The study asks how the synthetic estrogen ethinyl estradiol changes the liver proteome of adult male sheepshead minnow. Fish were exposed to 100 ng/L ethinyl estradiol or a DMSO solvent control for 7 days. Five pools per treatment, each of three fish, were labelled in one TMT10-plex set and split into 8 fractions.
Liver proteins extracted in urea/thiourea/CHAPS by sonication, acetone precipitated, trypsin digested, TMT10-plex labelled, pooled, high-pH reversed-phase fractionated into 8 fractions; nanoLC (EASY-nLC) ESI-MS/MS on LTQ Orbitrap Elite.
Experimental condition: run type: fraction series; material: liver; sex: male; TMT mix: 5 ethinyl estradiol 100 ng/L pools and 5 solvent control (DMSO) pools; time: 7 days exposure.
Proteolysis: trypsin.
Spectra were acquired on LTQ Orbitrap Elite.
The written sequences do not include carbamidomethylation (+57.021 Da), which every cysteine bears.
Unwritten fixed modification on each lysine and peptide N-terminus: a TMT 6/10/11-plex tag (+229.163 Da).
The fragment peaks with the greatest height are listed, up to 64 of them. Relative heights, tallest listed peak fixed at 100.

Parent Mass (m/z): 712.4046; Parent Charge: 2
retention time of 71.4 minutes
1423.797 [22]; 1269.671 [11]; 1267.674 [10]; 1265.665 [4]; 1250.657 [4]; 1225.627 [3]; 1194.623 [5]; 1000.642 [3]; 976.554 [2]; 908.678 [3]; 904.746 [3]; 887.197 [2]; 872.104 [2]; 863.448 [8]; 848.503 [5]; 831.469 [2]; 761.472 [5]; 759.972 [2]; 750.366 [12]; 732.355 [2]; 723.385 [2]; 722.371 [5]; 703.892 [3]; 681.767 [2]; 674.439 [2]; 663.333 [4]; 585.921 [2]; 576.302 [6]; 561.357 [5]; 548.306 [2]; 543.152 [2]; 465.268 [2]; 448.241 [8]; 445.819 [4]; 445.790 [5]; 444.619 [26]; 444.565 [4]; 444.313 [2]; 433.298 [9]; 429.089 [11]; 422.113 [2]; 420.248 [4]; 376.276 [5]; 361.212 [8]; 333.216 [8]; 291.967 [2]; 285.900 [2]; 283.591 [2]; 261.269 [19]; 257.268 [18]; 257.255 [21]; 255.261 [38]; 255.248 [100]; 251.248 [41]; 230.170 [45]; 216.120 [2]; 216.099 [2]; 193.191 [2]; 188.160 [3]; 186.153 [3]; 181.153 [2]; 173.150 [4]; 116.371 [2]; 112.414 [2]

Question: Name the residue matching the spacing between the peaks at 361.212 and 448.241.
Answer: Gap of 87.029 observed, consistent with residue mass 87.032 for serine (S).

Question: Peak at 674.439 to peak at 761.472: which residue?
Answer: Observed 87.033, residue mass 87.032, matched to serine (S).

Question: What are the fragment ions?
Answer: tag ion at 230.170 | a1 at 333.216 | b1 at 361.212 | y1 at 376.276 | a2 at 420.248 | y2 at 433.298 | b2 at 448.241 | a3 at 548.306 | y3 at 561.357 | b3 at 576.302 | b4 at 663.333 | y4 at 674.439 | parent-NH3²⁺ at 703.892 | a5 at 722.371 | b5-H2O at 732.355 | b5 at 750.366 | y5 at 761.472 | y6 at 848.503 | b6 at 863.448 | y7 at 976.554 | parent at 1423.797

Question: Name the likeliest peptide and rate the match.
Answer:
- MSQSSLQGK (confidence 99%)